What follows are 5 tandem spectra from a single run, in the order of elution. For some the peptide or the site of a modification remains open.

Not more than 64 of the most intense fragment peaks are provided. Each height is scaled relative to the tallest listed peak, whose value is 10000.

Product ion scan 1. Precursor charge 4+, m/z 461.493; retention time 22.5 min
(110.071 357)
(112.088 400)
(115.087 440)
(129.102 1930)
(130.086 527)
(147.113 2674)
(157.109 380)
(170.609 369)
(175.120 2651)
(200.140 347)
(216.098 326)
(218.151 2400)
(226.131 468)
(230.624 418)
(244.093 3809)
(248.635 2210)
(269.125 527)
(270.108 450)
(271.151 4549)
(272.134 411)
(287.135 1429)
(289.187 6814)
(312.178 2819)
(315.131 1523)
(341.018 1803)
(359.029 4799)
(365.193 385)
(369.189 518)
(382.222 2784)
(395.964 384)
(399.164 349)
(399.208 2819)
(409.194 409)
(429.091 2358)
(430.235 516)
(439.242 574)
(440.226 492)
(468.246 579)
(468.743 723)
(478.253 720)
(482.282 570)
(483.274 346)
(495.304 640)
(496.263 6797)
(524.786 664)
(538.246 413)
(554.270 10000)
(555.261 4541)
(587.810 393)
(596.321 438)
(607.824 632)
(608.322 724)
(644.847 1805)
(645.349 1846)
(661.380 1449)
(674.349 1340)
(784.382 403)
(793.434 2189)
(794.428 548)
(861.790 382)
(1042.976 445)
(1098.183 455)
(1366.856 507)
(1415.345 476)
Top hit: RNPADPQRIPSNPSHR picked at isotope +1
ID confidence: 90%
Close rivals: none found
Chemical formula: C76H124N30O24; From protein: EGF-containing fibulin-like extracellular matrix protein 1 (EFEMP1, Q12805)
Marked peaks: {"H immonium": 110.07, "R-NH3 immonium": 112.09, "y1-H2O": 157.11, "y1": 175.12, "y4++": 248.64, "b5-NH3++": 269.13, "b2": 271.15, "y2": 312.18, "int(PQR)": 382.22, "y3": 399.21, "y11+++": 430.24, "b4": 439.24, "b8++": 468.25, "b8++ 13C": 468.74, "y4-H2O": 478.25, "int(PQRI)": 495.30, "y4": 496.26, "b9++": 524.79, "b5": 554.27, "y10-NH3++": 587.81, "y10++": 596.32, "b11-H2O++": 607.82, "b11-NH3++": 608.32, "y11++": 644.85, "y11++ 13C": 645.35}

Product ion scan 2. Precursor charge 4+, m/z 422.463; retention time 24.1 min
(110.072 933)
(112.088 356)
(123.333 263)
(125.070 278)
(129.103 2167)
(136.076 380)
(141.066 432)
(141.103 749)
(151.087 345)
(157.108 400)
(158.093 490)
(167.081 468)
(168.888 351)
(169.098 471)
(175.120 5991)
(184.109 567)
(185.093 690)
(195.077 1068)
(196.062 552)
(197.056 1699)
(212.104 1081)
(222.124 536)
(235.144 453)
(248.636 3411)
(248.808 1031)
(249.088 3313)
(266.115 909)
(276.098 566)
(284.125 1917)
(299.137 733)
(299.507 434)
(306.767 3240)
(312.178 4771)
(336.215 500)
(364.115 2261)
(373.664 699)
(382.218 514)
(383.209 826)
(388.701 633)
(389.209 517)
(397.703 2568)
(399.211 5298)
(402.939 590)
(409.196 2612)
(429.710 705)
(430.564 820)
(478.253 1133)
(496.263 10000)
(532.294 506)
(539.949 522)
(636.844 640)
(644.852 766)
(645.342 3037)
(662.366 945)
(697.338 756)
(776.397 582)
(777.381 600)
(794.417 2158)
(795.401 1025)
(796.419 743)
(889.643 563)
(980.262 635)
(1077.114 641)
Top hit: NPADPQ(+0.98)RIPSNPSHR
ID confidence: 75%
Close rivals: N(+0.98)PADPQRIPSNPSHR (confidence 20%)
Localization is not certain.
From protein: EGF-containing fibulin-like extracellular matrix protein 1 (EFEMP1, Q12805)
Marked peaks (first sequence): {"H immonium": 110.07, "R-NH3 immonium": 112.09, "int(PA-CO)": 141.10, "y1-H2O": 157.11, "y1-NH3": 158.09, "int(PS-H2O)": 167.08, "int(PA)": 169.10, "y1": 175.12, "a2": 184.11, "int(PS)": 185.09, "b2-NH3": 195.08, "b2": 212.10, "y4++": 248.64, "b3-NH3": 266.12, "int(PAD)": 284.13, "int(PSN)": 299.14, "y2": 312.18, "y7++": 397.70, "y3": 399.21, "y11+++": 430.56, "y4-H2O": 478.25, "y4": 496.26, "y9++": 532.29, "y11++": 645.34, "y6": 697.34}

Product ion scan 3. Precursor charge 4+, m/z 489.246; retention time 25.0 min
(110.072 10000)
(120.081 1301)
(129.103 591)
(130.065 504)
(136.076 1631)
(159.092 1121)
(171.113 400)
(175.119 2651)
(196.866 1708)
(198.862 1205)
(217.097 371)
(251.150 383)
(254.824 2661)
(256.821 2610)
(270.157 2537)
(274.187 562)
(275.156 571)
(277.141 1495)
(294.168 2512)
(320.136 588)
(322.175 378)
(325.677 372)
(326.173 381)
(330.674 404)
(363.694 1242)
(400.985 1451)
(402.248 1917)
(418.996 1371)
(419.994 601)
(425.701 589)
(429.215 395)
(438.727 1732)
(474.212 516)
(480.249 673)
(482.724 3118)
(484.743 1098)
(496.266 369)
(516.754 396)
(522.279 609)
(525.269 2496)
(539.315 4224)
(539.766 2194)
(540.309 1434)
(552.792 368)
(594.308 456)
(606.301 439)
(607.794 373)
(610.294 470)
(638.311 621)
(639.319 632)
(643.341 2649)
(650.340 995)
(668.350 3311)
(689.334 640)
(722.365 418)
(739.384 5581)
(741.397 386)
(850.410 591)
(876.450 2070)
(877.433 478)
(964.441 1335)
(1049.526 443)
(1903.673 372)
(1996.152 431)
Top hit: HRWPTGDNIHAEHQVR picked at isotope +1
ID confidence: 90%
Close rivals: none found
Chemical formula: C84H125N31O24; From protein: Pumilio homolog 1 (PUM1, Q14671)
Marked peaks: {"H immonium": 110.07, "W immonium": 159.09, "y1": 175.12, "int(IH)": 251.15, "y4++": 270.16, "y2": 274.19, "b2-NH3": 277.14, "b2": 294.17, "y5-H2O++": 325.68, "b5-H2O++": 330.67, "y3": 402.25, "b7++": 425.70, "b11+++": 429.22, "y7++": 438.73, "b8-NH3++": 474.21, "b3": 480.25, "b8++": 482.72, "prec-NH3++++": 484.74, "y4-NH3": 522.28, "y4": 539.32, "b10++": 607.79, "y11++": 638.31, "y5-H2O": 650.34, "y5": 668.35, "y6-NH3": 722.37, "y6": 739.38, "b7": 850.41, "y7": 876.45, "b8": 964.44}

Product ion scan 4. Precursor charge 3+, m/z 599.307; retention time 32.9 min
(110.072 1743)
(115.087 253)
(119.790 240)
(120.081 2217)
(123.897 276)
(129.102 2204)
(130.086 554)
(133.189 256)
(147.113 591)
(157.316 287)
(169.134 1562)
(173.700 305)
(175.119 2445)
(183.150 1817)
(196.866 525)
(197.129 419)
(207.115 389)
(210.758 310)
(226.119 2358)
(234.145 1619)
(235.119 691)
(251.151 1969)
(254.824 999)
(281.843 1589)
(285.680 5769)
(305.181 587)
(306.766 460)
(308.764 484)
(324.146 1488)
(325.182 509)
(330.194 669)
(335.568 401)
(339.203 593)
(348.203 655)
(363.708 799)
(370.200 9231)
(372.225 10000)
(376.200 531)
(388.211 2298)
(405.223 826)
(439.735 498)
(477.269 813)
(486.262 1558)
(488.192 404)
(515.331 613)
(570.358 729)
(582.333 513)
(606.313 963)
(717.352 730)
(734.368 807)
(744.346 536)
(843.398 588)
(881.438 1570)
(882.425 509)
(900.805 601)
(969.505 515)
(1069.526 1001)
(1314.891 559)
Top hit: HLHPIQTSFQEATASK picked at isotope +1
ID confidence: 70%
Close rivals: HLHPIQ(+0.98)TSFQEATASK (confidence 20%)
Either deamidation, or the instrument picked a heavier isotope.
From protein: Nuclear pore membrane glycoprotein 210 (NUP210, Q8TEM1)
Marked peaks (first sequence): {"H immonium": 110.07, "F immonium": 120.08, "y1-H2O": 129.10, "y1-NH3": 130.09, "y1": 147.11, "y2": 234.15, "b2": 251.15, "y3": 305.18, "int(PIQ)": 339.20, "int(LHP)": 348.20, "b6++": 363.71, "b3-H2O": 370.20, "b3": 388.21, "b7-H2O++": 405.22, "y5": 477.27, "y6": 606.31, "y7-NH3": 717.35, "y7": 734.37, "y8": 881.44, "y10": 1069.53}

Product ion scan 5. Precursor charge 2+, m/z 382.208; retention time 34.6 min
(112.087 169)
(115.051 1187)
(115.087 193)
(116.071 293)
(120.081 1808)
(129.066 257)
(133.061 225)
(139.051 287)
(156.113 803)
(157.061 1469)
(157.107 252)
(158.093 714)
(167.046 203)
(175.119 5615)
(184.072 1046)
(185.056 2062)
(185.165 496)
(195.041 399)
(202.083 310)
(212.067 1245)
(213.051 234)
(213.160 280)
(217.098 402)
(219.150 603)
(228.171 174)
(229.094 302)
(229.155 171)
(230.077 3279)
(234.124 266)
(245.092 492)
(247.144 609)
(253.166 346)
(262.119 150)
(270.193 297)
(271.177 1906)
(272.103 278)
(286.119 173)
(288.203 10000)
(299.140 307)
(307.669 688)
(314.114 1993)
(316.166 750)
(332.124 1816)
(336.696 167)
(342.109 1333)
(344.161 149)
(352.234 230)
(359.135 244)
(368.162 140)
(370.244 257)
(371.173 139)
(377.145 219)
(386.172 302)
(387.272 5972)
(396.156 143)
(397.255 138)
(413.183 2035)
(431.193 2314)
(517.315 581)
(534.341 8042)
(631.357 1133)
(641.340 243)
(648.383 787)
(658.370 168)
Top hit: N(+0.98)NFVIR
ID confidence: 98%
Close rivals: none found
Chemical formula: C34H54N10O10; From protein: EGF-containing fibulin-like extracellular matrix protein 1 (EFEMP1, Q12805)
Marked peaks: {"R-NH3 immonium": 112.09, "F immonium": 120.08, "y1-H2O": 157.11, "y1-NH3": 158.09, "y1": 175.12, "int(VI-CO)": 185.17, "a2": 202.08, "b2-H2O": 212.07, "b2-NH3": 213.05, "int(VI)": 213.16, "int(FV-CO)": 219.15, "b2": 230.08, "int(NF-CO)": 234.12, "int(FV)": 247.14, "int(NF)": 262.12, "y2-H2O": 270.19, "y2-NH3": 271.18, "y2": 288.20, "b3-H2O": 359.14, "y3-NH3": 370.24, "b3": 377.15, "y3": 387.27, "y4-NH3": 517.32, "y4": 534.34, "y5-NH3": 631.36, "y5": 648.38}

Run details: The sample was prepared from Homo sapiens. The sample was digested using trypsin. Fragmented by HCD.